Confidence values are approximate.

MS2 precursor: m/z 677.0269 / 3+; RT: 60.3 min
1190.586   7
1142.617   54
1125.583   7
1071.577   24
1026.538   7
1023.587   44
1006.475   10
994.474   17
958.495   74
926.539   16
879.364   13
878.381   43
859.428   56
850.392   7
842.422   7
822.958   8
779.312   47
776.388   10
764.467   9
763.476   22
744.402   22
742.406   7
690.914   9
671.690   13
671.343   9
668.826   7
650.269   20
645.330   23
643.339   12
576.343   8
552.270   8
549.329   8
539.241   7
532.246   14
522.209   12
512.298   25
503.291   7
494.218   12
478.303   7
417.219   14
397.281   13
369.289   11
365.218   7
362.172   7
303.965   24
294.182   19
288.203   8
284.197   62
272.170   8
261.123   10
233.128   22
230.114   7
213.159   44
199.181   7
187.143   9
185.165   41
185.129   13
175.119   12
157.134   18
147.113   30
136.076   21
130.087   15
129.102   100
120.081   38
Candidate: C[+39.9949]LQHQEVKPYTLALAFK (prob. 0.70)
Precursor neutral mass: 2028.059 Da
Assigned peaks:
ion	m/z
y(1) +K	147.113
y(2) +F	294.182
y(3) +A	365.218
y(4) +L	478.303
y(7) +TLA	763.476
y(8) +Y	926.539
y(9) +P	1023.587
y(9)^2	512.298
y(10)^2 +K	576.343
y(14)^2	822.958
b(4)	522.209
b(5) +Q	650.269
b(6) +E	779.312
b(7) +V	878.381
b(8) +K	1006.475
b(9)^2 +P	552.270
b(13)^2	776.388
y(1)-H2O	129.102
y(1)-NH3	130.087
y(9)-H2O^2	503.291
b(15)-H2O^2	859.428
a(4)	494.218
a(7)	850.392
precursor-NH3^3	671.343
int PYT	362.172
imm F	120.081
imm Y	136.076

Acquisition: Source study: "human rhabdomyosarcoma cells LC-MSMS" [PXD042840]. Sample species: Homo sapiens. Sample details: strain: RD cell line; EV-A71 strain H; material: cells; medium: DMEM with 2% FBS; treatment: EV-A71 infection + Pien Tze Huang; dose: 20 µg/mL Pien Tze Huang; MOI 0.01; time: 24 h. The protease here was trypsin. Setup: Q Exactive HF, HCD.